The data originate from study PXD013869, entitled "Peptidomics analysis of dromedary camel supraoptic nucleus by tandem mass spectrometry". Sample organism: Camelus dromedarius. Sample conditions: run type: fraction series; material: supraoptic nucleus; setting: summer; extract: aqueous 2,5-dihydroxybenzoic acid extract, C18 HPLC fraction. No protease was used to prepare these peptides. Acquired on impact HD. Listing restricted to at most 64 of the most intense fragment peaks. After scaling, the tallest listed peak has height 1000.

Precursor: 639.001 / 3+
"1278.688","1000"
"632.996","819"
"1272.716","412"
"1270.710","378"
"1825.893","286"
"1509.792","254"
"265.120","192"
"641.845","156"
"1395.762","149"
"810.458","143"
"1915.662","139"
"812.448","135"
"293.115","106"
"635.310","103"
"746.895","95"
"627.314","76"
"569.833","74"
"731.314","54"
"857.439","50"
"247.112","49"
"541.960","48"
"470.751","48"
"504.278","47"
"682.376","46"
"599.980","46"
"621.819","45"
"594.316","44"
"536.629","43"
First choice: EYLNQEKAEKGREHIA (0.90)
Mods: none
Elemental formula: C82H131N25O28
Calculated mass: 1913.9595 Da
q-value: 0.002
Protein's organism: Camelus dromedarius
Observed mass: 1913.981 Da
Order taken from the database: E1-Y2, Q5-E6, K7-E9, G11-I15
Peak annotations:
265.120 → a2
293.115 → b2
569.833 → y10²⁺
632.996 → p-H2O³⁺
682.376 → y6
746.895 → y13-NH3²⁺
810.458 → y7
1395.762 → y12
1509.792 → y13
1825.893 → b15